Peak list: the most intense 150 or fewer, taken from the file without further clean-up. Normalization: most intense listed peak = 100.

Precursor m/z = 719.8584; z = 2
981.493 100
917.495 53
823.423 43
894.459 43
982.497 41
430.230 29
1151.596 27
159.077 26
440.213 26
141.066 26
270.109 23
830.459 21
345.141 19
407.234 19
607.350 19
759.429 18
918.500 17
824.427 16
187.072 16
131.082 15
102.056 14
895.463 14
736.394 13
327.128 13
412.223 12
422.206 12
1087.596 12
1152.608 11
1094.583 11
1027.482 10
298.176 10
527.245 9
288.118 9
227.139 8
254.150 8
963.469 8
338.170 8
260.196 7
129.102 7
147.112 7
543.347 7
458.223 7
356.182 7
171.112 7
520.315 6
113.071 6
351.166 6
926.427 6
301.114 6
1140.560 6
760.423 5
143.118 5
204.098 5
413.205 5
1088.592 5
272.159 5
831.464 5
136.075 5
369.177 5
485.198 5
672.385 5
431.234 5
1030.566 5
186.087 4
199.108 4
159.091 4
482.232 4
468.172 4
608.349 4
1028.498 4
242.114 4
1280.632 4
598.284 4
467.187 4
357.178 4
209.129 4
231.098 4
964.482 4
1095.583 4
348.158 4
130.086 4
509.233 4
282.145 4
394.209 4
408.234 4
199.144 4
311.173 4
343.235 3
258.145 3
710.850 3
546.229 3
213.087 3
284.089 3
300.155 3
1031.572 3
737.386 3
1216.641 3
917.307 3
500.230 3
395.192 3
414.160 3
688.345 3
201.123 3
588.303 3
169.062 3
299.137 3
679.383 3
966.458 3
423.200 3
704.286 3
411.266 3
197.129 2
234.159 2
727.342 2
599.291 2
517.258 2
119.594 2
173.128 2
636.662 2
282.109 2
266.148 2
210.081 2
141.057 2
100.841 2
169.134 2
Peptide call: GTEGLSASESLM(ox)LK, probability 99%
Calculated mass: 1437.7021 Da; Mass error: +0.1 ppm; Explained intensity: 77%; Backbone bonds with an ion: 12 of 13; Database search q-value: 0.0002; Protein match: E3 ubiquitin-protein ligase MYCBP2 (Mycbp2, Q7TPH6); Species: Mus musculus; Stretches of unproven order: G1-T2
Peak labels:
ion	m/z
imm. E	102.06
y1-H2O	129.10
y1-NH3	130.09
a2	131.08
b2-H2O	141.07
internal-GL-CO	143.12
y1	147.11
b2	159.08
internal-EG-H2O	169.06
internal-GL	171.11
internal-LS-CO	173.13
internal-EG	187.07
internal-LS	201.12
internal-TE-H2O	213.09
internal-TE	231.10
internal-LSA-H2O	254.15
internal-GLS	258.15
y2	260.20
b3-H2O	270.11
internal-LSA	272.16
internal-EGL-H2O	282.15
b3	288.12
internal-EGL	300.16
b4-H2O	327.13
y3-CH4SO	343.24
b4	345.14
internal-SLM(ox)	348.16
y3	407.23
y3 M+1	408.23
y7++	412.22
a5	430.23
a5 M+1	431.23
b5-H2O	440.21
b5	458.22
y4	520.32
b6-H2O	527.25
y5-CH4SO	543.35
b7-H2O	598.28
b7-H2O M+1	599.29
y5	607.35
y5 M+1	608.35
precursor-H2O++	710.85
y6	736.39
y7-CH4SO	759.43
y7	823.42
y7 M+1	824.43
y8-CH4SO	830.46
y8-CH4SO M+1	831.46
y8	894.46
y8 M+1	895.46
y9-CH4SO	917.50
y9-CH4SO M+1	918.50
y9-H2O	963.47
y9	981.49
y9 M+1	982.50
y11-CH4SO	1087.60
y11-CH4SO M+1	1088.59
y10	1094.58
y10 M+1	1095.58
y11	1151.60
y11 M+1	1152.61
y12-CH4SO	1216.64
y12	1280.63

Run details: This sample is of Mus musculus origin. The sample: strain: NRAS-mutated mouse melanoma cells; material: cultured melanoma cells; medium: HAM F-12 with 10% fetal bovine serum; extract: anti-ARAF immunoprecipitation, on-bead tryptic digest. The proteins were cleaved with trypsin. MS2 spectra: HCD, acquired on Q Exactive HF-X.